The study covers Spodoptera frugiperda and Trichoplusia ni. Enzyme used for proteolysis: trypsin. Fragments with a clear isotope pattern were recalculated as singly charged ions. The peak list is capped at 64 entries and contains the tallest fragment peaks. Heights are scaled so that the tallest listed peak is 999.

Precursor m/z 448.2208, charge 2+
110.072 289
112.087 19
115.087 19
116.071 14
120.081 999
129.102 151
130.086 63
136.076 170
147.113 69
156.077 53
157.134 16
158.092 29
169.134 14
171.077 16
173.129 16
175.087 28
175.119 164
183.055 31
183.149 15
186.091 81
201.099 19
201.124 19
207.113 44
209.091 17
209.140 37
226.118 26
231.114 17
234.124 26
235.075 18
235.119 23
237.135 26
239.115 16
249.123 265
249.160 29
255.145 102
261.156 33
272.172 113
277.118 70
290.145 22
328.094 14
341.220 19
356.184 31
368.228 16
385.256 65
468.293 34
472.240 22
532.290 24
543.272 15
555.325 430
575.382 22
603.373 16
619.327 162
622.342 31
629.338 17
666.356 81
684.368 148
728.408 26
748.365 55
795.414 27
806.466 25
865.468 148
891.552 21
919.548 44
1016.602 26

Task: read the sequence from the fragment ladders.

The precursor ion (m/z 448.2208, charge 2+) has a neutral mass of 894.427 Da.

y series, read from the C-terminus, starting from water plus a proton (19.018):
y1 175.119: +156.101 = R
y2 272.172: +97.053 = P
y3 385.256: +113.084 = L/I
y4 532.290: +147.034 = M(+15.99)
y5 619.327: +87.037 = S
y6 748.365: +129.038 = E
From the final y ion to the full peptide (MH+): 147.07 = F

Matched peptide: FESM[Oxidation]LPR. Calculated mass: 894.427 Da. The mass differences alone cannot distinguish L from I.

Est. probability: 99%
Peak assignments:
ion	m/z
imm R-NH3	112.087
imm F	120.081
y1-NH3	158.092
y1	175.119
int. SM[Oxidation]	235.075
a2	249.123
y2-NH3	255.145
y2	272.172
b2	277.118
y3-NH3	368.228
y3	385.256
y4-CH4SO	468.293
y4	532.290
y5-CH4SO	555.325
y5	619.327
y6-CH4SO	684.368
y6	748.365